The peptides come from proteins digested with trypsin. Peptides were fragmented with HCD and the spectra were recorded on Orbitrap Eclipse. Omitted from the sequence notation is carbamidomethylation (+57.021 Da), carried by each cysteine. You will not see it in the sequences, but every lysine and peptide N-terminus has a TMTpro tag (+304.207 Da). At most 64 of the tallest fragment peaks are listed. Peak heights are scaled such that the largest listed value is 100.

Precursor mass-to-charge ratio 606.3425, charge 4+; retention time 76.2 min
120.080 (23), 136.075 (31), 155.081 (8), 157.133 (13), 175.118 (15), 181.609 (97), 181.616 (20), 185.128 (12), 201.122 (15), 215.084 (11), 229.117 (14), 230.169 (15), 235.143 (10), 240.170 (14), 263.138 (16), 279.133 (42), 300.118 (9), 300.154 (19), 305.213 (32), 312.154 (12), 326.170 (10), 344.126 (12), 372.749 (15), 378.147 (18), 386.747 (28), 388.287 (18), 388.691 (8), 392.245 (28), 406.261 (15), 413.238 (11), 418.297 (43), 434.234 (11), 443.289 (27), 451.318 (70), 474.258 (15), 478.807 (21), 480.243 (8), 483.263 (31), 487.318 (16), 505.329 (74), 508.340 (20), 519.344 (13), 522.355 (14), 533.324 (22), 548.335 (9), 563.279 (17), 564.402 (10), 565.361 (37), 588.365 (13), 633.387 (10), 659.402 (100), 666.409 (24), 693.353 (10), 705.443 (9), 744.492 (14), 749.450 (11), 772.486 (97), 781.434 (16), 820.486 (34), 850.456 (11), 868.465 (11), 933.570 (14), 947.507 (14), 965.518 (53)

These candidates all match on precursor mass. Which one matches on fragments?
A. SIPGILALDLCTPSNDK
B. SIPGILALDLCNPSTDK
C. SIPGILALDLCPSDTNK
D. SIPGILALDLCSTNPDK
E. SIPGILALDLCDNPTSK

C fits best.

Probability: 99%
Fragment assignments: {"155.081": "int. PG", "157.133": "int. LA-CO", "185.128": "int. LA", "201.122": "int. LD-CO", "229.117": "int. LD", "300.118": "int. PSD", "300.154": "int. ALD", "305.213": "tag ion", "392.245": "b1+", "413.238": "int. LALD", "451.318": "y1+", "474.258": "y6-H2O++", "483.263": "y6++", "487.318": "b2-H2O+", "505.329": "b2+", "548.335": "y2-NH3+", "563.279": "y7++", "565.361": "y2+", "659.402": "b4+", "666.409": "y3+", "744.492": "a5+", "772.486": "b5+", "781.434": "y4+", "850.456": "y5-H2O+", "868.465": "y5+", "947.507": "y6-H2O+", "965.518": "y6+"}